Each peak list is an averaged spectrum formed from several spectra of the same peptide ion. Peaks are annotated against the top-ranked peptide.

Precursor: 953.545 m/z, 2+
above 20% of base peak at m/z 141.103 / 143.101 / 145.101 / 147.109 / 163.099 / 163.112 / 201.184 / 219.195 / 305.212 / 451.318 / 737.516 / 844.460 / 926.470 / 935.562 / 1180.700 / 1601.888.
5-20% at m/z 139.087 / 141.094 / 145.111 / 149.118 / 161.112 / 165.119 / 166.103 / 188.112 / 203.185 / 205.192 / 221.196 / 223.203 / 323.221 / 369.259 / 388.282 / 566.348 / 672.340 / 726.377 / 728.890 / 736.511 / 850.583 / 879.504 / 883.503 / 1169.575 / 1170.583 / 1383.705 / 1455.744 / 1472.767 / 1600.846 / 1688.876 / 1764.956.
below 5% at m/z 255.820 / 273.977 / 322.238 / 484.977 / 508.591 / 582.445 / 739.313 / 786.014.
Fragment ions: 451.318 y1 | 566.348 y2 | 726.377 y3 | 1169.575 y7 | 737.516 b1 | 850.583 b2 | 1180.700 b5 | 1455.744 b7 | 305.212 cleaved tag | 1170.583 y7 iso1
Proposed sequence: (+304.21)-K(+304.21)INTDC(+57.02)DK(+304.21) (secure, 99%)
Mods: an iTRAQ 8-plex tag on the N-terminus, an iTRAQ 8-plex tag on K1, carbamidomethylation on C6 and an iTRAQ 8-plex tag on K8; Formula: C60[13C]21H140N21[15N]3O25S; Calculated monoisotopic mass: 1905.0758 Da; Cleavages seen: 5 of 7; Stretches of unproven order: N3-D5

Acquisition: Sample from Escherichia coli. Peptide fragmentation: HCD.